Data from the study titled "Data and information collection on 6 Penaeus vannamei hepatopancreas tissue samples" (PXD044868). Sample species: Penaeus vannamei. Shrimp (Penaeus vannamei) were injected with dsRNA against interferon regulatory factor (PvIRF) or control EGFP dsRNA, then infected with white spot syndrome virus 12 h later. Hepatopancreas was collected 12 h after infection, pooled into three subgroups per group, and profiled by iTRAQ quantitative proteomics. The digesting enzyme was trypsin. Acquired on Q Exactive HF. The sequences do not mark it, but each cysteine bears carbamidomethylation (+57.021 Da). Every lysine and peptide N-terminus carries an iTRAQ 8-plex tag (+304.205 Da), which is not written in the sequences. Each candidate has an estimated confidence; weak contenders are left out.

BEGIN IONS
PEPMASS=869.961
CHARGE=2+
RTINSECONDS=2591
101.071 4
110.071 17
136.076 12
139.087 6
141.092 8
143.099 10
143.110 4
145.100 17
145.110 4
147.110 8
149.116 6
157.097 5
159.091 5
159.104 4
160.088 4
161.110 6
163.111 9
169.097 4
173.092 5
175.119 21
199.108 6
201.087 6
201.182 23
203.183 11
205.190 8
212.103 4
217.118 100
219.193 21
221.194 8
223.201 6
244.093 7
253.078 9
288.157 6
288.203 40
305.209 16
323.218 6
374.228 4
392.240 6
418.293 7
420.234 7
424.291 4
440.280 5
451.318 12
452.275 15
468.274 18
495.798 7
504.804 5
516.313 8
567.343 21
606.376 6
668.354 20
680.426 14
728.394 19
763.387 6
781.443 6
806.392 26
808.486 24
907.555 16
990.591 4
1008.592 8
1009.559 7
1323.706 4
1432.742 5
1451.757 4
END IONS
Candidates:
- YVLQVTAEDQAPT: confident
Modified residues: only the fixed ones; Formula: C70[13C]7H123N18[15N]O26; Intensity explained: 34%; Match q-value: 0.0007; From protein: Neural-cadherin (C7M84_013360, A0A3R7PEK9); Neutral mass: 1737.907 Da; Peptide ends: one end was not made by the enzyme; Order not fixed by the main ion series: A7-D9, P12-T13
Annotation:
101.071,immonium Q
136.076,immonium Y
199.108,y2-H2O
217.118,y2
288.157,y3
440.280,a1
468.274,b1
567.343,b2
680.426,b3
808.486,b4
907.555,b5
990.591,b6-H2O
1008.592,b6
1323.706,b9
1451.757,b10